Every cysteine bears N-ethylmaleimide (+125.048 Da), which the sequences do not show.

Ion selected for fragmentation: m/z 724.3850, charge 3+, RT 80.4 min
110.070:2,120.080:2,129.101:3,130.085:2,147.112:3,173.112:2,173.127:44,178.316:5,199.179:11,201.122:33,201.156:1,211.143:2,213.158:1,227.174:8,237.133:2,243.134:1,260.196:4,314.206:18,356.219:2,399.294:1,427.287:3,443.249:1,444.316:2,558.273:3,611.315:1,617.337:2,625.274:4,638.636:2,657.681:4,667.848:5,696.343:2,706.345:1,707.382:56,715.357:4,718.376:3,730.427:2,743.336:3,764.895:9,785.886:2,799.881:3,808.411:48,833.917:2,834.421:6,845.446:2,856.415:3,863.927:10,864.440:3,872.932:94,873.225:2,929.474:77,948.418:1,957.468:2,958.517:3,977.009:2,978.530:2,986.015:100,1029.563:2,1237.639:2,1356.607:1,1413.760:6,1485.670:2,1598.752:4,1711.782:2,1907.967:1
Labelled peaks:
- y17++, 986.02
- y15++, 872.93
- y16++, 929.47
- y12++, 707.38
- y14++, 808.41
- a2, 173.13
- b2, 201.12
- b3, 314.21
- internal LL-CO, 199.18
- y15-H2O++, 863.93
- y13++, 764.90
- internal LL, 227.17
- y12, 1413.76
- y17+++, 657.68
- y2, 260.20
- b4, 427.29
- y1, 147.11
- parent-H2O+++, 718.38
- y1-H2O, 129.10
- y17-H2O++, 977.01
- y4, 444.32
- internal LLE, 356.22
- y1-NH3, 130.09
- internal LE, 243.13
- internal VL, 213.16
- a4, 399.29
- internal LLES, 443.25
Potential peptides:
- TVLLESDPSEEERLEALLK (99%)
Molecular formula: C94H159N23O35; Mass error: -1.7 ppm; Bond coverage: 9 of 18; Neutral mass: 2170.133 Da

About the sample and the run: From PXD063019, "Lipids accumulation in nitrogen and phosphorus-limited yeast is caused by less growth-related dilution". Species in the dataset: Yarrowia lipolytica and Rhodotorula toruloides. Recorded for this sample: strain: IFO0880; material: cells; method: label-free data-dependent acquisition, Orbitrap Fusion Lumos. Proteins were proteolysed with trypsin. Method used for fragmentation: HCD.